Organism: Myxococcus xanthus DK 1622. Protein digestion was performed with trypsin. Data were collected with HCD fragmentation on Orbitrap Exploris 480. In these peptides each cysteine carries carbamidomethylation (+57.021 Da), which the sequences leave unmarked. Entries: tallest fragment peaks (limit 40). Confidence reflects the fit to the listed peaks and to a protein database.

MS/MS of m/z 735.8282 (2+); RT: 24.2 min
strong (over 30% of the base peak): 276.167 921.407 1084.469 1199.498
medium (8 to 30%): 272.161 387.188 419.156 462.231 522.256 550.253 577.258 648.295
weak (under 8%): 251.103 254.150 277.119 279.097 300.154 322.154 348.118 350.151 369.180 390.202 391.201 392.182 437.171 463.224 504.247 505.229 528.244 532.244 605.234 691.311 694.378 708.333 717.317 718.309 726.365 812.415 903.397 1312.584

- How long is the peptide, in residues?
  Length: 13 residues.

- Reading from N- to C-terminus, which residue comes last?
  R = arginine.

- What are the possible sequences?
  SALDYWSADADTR
Posterior probability: 99%

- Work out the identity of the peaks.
  int(DY-CO) at 251.103; b3-H2O at 254.150; b3 at 272.161; y2 at 276.167; int(DY) at 279.097; int(ALD) at 300.154; int(YW-CO) at 322.154; int(YW) at 350.151; b4-H2O at 369.180; b4 at 387.188; int(LDY) at 392.182; y4 at 462.231; a5 at 522.256; b5-H2O at 532.244; b5 at 550.253; y5 at 577.258; y6 at 648.295; y7-H2O at 717.317; y8-H2O at 903.397; y8 at 921.407; y9 at 1084.469; y10 at 1199.498; y11 at 1312.584

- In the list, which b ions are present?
  b3, b4 and b5.

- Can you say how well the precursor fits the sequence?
  Compared with the calculated m/z (735.8284), the error amounts to -0.3 ppm.